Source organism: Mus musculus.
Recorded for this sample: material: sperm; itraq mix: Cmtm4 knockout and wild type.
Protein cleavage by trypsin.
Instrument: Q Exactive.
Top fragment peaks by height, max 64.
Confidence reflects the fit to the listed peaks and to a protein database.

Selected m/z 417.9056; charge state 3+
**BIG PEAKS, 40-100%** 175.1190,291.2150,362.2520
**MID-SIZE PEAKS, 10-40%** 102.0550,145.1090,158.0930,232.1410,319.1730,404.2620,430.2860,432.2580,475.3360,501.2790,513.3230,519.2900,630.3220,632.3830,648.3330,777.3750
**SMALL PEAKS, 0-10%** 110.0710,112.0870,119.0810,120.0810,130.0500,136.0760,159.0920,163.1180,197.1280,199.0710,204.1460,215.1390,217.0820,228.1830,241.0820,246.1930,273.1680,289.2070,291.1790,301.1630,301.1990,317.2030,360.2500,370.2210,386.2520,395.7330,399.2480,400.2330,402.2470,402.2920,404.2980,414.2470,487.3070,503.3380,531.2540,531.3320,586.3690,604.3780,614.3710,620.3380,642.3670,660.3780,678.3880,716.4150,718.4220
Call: [+144.1021]-SSISEELAK[+144.1021] - 99%
Modifications: an iTRAQ 4-plex tag on the N-terminus and an iTRAQ 4-plex tag on K9
Molecular formula: C48[13C]6H94N12[15N]2O19
Calculated mass: 1250.6962 Da
Error: -1.0 ppm
Explained intensity: 62%
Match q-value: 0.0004
Source protein: Adenylate kinase 7 (Ak7, Q9D2H2)
Protein positions: 272-280
Species: Mus musculus
Observed mass: 1250.695 Da
Order not fixed by the main ion series: none
Marked peaks: imm E at 102.0550, tag ion at 145.1090, int(SE-H2O) at 199.0710, a1 at 204.1460, int(SE) at 217.0820, b1 at 232.1410, a2 at 291.1790, y1 at 291.2150, b2-H2O at 301.1630, b2 at 319.1730, y2 at 362.2520, a3 at 404.2620, b3-H2O at 414.2470, b3 at 432.2580, y3 at 475.3360, b4-H2O at 501.2790, b4 at 519.2900, y4-H2O at 586.3690, y4 at 604.3780, a5 at 620.3380, b5-H2O at 630.3220, b5 at 648.3330, b6 at 777.3750